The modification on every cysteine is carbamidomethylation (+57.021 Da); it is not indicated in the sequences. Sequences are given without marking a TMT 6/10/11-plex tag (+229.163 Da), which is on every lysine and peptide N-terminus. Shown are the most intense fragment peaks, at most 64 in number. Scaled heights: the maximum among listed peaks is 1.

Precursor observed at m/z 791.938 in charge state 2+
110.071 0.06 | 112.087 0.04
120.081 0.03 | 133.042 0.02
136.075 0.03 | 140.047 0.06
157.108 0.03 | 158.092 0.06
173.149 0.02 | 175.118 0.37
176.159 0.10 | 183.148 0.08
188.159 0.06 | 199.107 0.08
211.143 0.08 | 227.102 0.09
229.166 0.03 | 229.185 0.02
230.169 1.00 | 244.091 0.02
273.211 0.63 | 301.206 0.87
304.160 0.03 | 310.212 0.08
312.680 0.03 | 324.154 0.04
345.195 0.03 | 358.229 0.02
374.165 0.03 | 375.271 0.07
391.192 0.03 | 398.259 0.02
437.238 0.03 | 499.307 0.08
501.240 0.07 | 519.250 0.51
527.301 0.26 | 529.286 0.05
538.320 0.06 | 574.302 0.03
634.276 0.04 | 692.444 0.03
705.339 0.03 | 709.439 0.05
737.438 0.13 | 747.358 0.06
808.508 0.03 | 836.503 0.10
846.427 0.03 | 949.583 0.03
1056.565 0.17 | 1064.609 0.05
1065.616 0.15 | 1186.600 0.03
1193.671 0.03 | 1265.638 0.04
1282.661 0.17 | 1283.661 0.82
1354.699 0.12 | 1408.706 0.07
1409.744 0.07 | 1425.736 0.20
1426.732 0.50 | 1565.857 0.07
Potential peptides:
1) APEPLVLDQSER 0.99
Modifications: only the fixed ones
Elemental formula: C66[13C]4H116N17[15N]O23
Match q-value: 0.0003
Residues the ladder does not order: P4-L5
Interpreted peaks: {"imm. R-NH3": 112.09, "y(1)-H2O": 157.11, "y(1)-NH3": 158.09, "y(1)": 175.12, "internal PL-CO": 183.15, "internal PE-CO": 199.11, "internal PL": 211.14, "internal PE": 227.10, "whole tag": 230.17, "internal DQ": 244.09, "a(1)": 273.21, "b(1)": 301.21, "y(2)": 304.16, "internal PLV": 310.21, "internal PEP": 324.15, "y(3)-NH3": 374.17, "y(3)": 391.19, "b(2)": 398.26, "internal PEPL": 437.24, "a(3)": 499.31, "y(4)-H2O": 501.24, "y(4)": 519.25, "b(3)": 527.30, "internal PLVLD": 538.32, "y(5)": 634.28, "a(5)": 709.44, "b(5)": 737.44, "y(6)": 747.36, "a(6)": 808.51, "b(6)": 836.50, "y(7)": 846.43, "b(7)": 949.58, "y(9)": 1056.57, "b(8)": 1064.61, "y(11)-NH3": 1265.64, "y(11)": 1282.66}

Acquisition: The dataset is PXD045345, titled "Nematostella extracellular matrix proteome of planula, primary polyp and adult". The biological source of the sample is Nematostella vectensis. Sample conditions: material: decellularized mesoglea (extracellular matrix). Enzyme: trypsin. Run on Q Exactive.